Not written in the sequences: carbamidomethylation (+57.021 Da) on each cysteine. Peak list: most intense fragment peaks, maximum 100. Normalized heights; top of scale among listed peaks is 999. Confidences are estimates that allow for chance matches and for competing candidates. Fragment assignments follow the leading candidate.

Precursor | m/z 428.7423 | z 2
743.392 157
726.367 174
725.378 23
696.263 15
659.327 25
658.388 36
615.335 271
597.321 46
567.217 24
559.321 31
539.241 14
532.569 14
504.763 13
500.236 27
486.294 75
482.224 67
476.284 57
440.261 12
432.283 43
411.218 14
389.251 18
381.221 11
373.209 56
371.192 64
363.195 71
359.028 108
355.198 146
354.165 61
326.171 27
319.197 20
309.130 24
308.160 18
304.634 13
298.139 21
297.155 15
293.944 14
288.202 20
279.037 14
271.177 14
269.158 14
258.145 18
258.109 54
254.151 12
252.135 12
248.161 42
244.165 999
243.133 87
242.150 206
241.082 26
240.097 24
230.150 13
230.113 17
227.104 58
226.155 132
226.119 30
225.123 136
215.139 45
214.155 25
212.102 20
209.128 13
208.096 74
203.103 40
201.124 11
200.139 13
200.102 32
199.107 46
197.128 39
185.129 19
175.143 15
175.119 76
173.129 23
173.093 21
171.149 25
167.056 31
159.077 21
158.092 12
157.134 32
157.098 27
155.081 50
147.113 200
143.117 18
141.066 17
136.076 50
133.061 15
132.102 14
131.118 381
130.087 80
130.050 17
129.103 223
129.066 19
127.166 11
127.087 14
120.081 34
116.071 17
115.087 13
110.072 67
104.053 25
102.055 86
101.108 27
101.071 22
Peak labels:
147.113: y_1 +K
244.165: y_2 +P
373.209: y_3 +E
486.294: y_4 +L
615.335: y_5 +E
743.392: y_6 +Q
242.150: b_2 +LQ
371.192: b_3 +E
129.103: y_1-18
130.087: y_1-17
226.155: y_2-18
355.198: y_3-18
597.321: y_5-18
725.378: y_6-18
726.367: y_6-17
363.195: y_6-18^2
225.123: b_2-17
354.165: b_3-17
214.155: a_2
199.107: internal-EP-28
215.139: internal-EL-28
227.104: internal-EP
230.113: internal-QE-28
240.097: internal-QE-18
243.133: internal-EL
258.109: internal-QE
500.236: internal-QELE
101.071: Q immonium
101.108: K immonium
102.055: E immonium
Proposed peptide: LQELEPK
P(correct): 99%
Mods: none; Error: -0.2 ppm; Matched intensity: 63%; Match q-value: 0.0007; Residues the ladder does not order: none

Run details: The protease here was trypsin. Fragment spectra were generated by HCD and measured on Q Exactive HF.